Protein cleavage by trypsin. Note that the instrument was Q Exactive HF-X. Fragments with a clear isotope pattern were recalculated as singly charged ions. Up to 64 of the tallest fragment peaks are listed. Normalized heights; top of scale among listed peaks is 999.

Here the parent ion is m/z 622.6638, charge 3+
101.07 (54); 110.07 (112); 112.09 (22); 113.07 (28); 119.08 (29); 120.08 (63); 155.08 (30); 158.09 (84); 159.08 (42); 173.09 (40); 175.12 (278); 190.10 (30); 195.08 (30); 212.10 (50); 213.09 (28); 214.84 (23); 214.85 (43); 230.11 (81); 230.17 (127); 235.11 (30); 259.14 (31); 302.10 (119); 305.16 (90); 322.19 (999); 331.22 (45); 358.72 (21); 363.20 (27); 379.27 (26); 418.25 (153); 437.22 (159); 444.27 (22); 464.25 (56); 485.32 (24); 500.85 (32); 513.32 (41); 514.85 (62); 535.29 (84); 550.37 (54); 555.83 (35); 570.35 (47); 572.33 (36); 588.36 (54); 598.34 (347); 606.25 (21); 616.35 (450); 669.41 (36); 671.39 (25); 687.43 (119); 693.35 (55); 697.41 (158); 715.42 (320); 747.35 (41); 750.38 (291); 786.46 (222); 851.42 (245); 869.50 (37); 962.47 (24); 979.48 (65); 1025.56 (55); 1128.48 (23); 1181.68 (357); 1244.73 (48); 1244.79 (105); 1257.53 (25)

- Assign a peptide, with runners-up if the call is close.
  {"(+229.16)-TSPTVATQTGASATSTR": "99%"}

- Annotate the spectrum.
    616.35 b4
  598.34 b4-H2O
  715.42 b5
  750.38 y8
  175.12 y1
  851.42 y9
  786.46 b6
  697.41 b5-H2O
  418.25 b2
  230.17 tag ion
  687.43 a5
  535.29 y5
  158.09 y1-NH3
  230.11 internal-TQ
  979.48 y10
  464.25 y4
  693.35 y7
  101.07 immonium Q
  588.36 a4
  212.10 internal-TQ-H2O
  331.22 b1
  159.08 internal-TG
  173.09 internal-AT
  869.50 b7-H2O
  259.14 y2-NH3
  155.08 internal-AT-H2O
  363.20 y3
  112.09 immonium R-NH3

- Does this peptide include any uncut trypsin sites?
  No site was missed.

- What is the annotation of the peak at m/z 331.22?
  Ion b1 is the peak at m/z 331.22: the first residue (T), charge 1+.